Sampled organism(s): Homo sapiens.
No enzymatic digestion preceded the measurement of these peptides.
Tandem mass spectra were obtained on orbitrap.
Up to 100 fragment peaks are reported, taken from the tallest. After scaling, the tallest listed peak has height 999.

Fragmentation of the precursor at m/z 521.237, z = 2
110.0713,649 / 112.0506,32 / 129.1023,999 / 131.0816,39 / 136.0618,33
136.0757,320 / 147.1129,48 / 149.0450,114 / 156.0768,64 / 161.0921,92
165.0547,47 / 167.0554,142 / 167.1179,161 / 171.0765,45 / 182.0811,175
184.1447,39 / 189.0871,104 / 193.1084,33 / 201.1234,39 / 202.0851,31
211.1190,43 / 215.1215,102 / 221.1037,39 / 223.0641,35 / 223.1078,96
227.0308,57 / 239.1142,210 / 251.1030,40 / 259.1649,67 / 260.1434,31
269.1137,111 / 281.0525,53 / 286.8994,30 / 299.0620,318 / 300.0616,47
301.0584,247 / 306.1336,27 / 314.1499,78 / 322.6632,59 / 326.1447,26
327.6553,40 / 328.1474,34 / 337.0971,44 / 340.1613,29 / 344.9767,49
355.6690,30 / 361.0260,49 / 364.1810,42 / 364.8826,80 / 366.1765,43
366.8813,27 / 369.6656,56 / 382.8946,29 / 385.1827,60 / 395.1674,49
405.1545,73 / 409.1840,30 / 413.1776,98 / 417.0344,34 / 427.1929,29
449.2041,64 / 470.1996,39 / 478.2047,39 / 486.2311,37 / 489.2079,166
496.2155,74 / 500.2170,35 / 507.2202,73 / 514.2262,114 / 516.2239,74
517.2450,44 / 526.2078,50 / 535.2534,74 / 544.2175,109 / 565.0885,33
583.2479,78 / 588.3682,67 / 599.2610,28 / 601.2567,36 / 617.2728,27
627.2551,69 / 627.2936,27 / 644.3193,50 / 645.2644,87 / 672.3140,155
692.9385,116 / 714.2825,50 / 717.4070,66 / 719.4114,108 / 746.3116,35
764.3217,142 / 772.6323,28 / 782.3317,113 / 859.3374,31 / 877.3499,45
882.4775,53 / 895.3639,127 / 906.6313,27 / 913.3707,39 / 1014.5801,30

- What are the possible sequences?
  KMSSTHTSY
ID confidence: confident, 99%

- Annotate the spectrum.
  {"110.0713": "imm H", "136.0757": "imm Y", "182.0811": "y1", "251.1030": "y2-H2O", "260.1434": "b2", "269.1137": "y2", "326.1447": "internal STH", "327.6553": "b6-H2O(2+)", "328.1474": "b6-NH3(2+)", "340.1613": "internal THT", "413.1776": "internal SSTH", "427.1929": "internal STHT", "489.2079": "y4-H2O", "507.2202": "y4", "517.2450": "b5-H2O", "535.2534": "b5", "644.3193": "a6", "672.3140": "b6", "764.3217": "y7-H2O", "782.3317": "y7", "895.3639": "y8-H2O", "913.3707": "y8"}

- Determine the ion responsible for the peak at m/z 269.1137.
  m/z 269.1137 is labelled y2, which refers to the last 2 residues (SY), charge 1+.

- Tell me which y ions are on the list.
  y1, y2, y4, y7 and y8.